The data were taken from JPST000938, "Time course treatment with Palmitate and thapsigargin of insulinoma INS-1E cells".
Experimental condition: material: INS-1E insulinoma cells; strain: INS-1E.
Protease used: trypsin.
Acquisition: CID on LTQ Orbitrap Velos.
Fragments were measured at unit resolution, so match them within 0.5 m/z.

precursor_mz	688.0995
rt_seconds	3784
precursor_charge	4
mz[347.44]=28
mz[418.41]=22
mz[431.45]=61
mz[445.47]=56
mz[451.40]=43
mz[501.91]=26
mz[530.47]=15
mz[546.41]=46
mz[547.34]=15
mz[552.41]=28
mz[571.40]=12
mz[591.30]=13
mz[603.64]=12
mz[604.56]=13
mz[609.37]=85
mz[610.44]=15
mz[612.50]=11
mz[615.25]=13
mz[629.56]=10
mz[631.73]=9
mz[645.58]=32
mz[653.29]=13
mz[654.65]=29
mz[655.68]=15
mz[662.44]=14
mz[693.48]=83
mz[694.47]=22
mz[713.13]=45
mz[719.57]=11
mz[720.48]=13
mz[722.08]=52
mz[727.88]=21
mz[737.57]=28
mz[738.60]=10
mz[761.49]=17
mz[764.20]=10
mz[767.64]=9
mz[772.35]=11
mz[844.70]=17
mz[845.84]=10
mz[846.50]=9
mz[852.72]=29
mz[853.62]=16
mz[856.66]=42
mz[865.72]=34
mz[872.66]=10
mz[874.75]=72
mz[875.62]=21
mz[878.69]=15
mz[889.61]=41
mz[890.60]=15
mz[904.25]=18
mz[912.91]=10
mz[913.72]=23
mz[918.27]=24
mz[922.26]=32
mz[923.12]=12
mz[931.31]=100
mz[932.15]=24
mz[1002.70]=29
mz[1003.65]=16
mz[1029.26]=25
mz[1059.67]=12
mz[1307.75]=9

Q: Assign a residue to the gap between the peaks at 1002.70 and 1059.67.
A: That is a gap of 56.97, so it matches glycine (G) (residue mass 57.02).

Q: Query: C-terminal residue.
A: Lysine [K].

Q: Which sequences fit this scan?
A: (+304.21)-LQM(+15.99)PVLGM(+15.99)TPADDFC(+57.02)QGTK(+304.21) - 0.99

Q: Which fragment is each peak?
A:
418.41 b1
445.47 b5^2+
451.40 y1
546.41 b2
547.34 b2 M+1
552.41 y2
609.37 y3
610.44 y3 M+1
645.58 b9-H2O^2+
654.65 b9^2+
693.48 b3
694.47 b3 M+1
720.48 y4-NH3
722.08 y10^2+
737.57 y4
772.35 y11^2+
844.70 b13-H2O^2+
874.75 y13^2+
889.61 b5
890.60 b5 M+1
918.27 b14-H2O^2+
931.31 y14^2+
1002.70 b6
1003.65 b6 M+1
1029.26 y16^2+
1059.67 b7
1307.75 b9

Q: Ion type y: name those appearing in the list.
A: y1, y2, y3, y4, y10, y11, y13, y14 and y16.

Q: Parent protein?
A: Dihydropyrimidinase-related protein 4 (Dpysl4, Q62951, Rattus norvegicus), residues 68 to 86.